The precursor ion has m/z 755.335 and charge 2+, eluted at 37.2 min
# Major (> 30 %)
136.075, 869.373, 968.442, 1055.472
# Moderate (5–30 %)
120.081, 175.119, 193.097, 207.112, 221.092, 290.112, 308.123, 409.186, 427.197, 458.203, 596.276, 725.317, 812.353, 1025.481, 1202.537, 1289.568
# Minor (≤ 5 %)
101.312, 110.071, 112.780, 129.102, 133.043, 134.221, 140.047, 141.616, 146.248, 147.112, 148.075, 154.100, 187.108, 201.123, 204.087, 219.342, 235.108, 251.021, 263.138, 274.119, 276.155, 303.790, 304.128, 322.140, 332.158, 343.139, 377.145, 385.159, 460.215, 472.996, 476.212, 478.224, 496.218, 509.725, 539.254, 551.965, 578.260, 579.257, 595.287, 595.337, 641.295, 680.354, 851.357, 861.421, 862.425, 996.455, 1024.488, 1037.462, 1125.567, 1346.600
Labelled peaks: y1 +R = 175.119 | y4 +SNY = 539.254 | y5 +G = 596.276 | y6 +E = 725.317 | y7 +S = 812.353 | y8 +G = 869.373 | y9 +V = 968.442 | y10 +S = 1055.472 | y11 +F = 1202.537 | y12 +S = 1289.568 | y13 +G = 1346.600 | b2 +YG = 221.092 | b3 +S = 308.123 | b6 +FSV = 641.295 | y5-H2O = 578.260 | y5-NH3 = 579.257 | y8-H2O = 851.357 | y9-NH3++ = 476.212 | y10-H2O = 1037.462 | b3-H2O = 290.112 | a2 = 193.097 | int SV = 187.108 | int SF-CO = 207.112 | int SF = 235.108 | int SFS-H2O = 304.128 | int SFS = 322.140 | imm. F = 120.081 | imm. Y = 136.075
Sequence: YGSFSVGSEGSNYR
Confidence: high, 99%
Alternatives: n/a
Modifications: none | Calculated mass: 1508.6532 Da | Share of listed intensity explained: 74% | Bonds covered: 11 of 13 | From protein: Ficolin-1-like (FL1, A0A1D8RAI9)

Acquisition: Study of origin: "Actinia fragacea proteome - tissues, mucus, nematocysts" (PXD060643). The sample derives from Actinia fragacea. The sample: material: nematocysts; extract: SDT buffer protein extract, trypsin digest. Protein digestion was performed with trypsin. The instrument in this experiment was Q Exactive HF.